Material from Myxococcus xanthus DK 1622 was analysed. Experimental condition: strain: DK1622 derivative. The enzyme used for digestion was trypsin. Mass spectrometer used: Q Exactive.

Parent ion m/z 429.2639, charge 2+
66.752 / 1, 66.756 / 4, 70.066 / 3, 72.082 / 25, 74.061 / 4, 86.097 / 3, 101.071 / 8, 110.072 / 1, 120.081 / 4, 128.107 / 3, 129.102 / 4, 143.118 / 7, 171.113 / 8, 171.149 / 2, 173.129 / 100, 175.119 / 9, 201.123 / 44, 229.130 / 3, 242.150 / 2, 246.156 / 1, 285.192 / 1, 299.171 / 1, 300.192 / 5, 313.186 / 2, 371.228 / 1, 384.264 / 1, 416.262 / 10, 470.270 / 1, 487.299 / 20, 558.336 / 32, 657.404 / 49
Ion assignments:
173.129  a2
657.404  y7
201.123  b2
558.336  y6
72.082  immonium V
487.299  y5
416.262  y4
175.119  y1
171.113  int. VA
143.118  int. VA-28
300.192  b3
74.061  a1
86.097  immonium L/I
229.130  y2-17
242.150  int. VAA
313.186  int. AAGL
470.270  y5-17
246.156  y2
299.171  int. VAAG
371.228  b4
Proposed sequence: TVVAAGLAR - 99%
Formula: C37H68N12O11; Precursor mass error: +0.2 ppm; Explained intensity: 91%; Cleavages seen: 6 of 8; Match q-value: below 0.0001; Protein match: S-adenosylmethionine synthase (metK, Q1CY83); Species: Myxococcus xanthus; Order not shown by the fragments: T1-V2, G6-L7